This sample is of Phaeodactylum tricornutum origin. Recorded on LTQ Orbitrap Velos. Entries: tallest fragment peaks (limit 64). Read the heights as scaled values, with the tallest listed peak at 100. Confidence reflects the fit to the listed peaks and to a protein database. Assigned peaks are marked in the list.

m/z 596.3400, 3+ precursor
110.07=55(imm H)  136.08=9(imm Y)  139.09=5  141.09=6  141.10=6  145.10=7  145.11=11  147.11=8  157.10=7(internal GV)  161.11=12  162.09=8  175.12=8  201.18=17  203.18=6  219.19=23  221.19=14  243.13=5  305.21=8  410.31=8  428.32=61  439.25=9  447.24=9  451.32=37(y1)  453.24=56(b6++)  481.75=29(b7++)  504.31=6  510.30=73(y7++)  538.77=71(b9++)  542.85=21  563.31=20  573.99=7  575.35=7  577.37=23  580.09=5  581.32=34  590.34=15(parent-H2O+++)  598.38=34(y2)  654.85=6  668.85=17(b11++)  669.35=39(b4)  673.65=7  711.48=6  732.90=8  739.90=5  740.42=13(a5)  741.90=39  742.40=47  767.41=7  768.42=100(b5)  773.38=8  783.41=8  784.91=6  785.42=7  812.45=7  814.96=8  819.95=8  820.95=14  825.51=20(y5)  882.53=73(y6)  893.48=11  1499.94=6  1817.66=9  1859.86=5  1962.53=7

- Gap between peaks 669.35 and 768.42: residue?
  It works out to 99.07, which fits valine (V) (residue mass 99.07).

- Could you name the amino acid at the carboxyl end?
  Lysine (K).

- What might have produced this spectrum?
  1. [iTRAQ8plex]-SGYGVHGGGLFK[iTRAQ8plex]: 99%

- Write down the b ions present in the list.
  b4, b5, b6, b7, b9 and b11.